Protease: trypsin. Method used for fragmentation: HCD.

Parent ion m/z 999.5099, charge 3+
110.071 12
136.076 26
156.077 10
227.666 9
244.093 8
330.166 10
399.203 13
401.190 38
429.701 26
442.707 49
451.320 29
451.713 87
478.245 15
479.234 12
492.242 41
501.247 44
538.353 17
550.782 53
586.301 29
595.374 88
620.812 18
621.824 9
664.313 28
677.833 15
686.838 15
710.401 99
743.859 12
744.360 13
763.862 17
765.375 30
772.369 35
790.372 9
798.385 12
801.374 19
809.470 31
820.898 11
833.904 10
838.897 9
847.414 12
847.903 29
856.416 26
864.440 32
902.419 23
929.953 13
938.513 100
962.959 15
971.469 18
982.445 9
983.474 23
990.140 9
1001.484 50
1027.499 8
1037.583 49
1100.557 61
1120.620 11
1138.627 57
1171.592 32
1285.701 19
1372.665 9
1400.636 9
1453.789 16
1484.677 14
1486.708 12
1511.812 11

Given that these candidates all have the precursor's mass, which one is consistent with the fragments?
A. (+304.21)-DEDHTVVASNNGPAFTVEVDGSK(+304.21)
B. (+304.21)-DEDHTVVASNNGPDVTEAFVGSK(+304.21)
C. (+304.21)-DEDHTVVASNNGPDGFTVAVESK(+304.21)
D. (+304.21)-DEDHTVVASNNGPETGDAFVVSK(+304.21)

Best fit: A
Matches among the b and y ions: 29 for A, 21 for B, 20 for C and 20 for D.

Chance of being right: 99%
Interpreted peaks: 110.071 [imm H]; 330.166 [internal-TVE]; 401.190 [b4^2]; 442.707 [b5-H2O^2]; 451.320 [y1]; 451.713 [b5^2]; 492.242 [b6-H2O^2]; 501.247 [b6^2]; 538.353 [y2]; 550.782 [b7^2]; 586.301 [b8^2]; 595.374 [y3]; 620.812 [b9-H2O^2]; 664.313 [b3]; 677.833 [b10-H2O^2]; 686.838 [b10^2]; 710.401 [y4]; 743.859 [b11^2]; 744.360 [b11^2 iso1]; 763.862 [b12-NH3^2]; 772.369 [b12^2]; 801.374 [b4]; 809.470 [y5]; 820.898 [b13^2]; 847.414 [b14-H2O^2]; 847.903 [b14-NH3^2]; 856.416 [b14^2]; 902.419 [b5]; 929.953 [b15^2]; 938.513 [y6]; 971.469 [b16-H2O^2]; 983.474 [b6-H2O]; 1001.484 [b6]; 1037.583 [y7]; 1100.557 [b7]; 1120.620 [y8-H2O]; 1138.627 [y8]; 1171.592 [b8]; 1285.701 [y9]; 1372.665 [b10]; 1453.789 [y11]; 1486.708 [b11]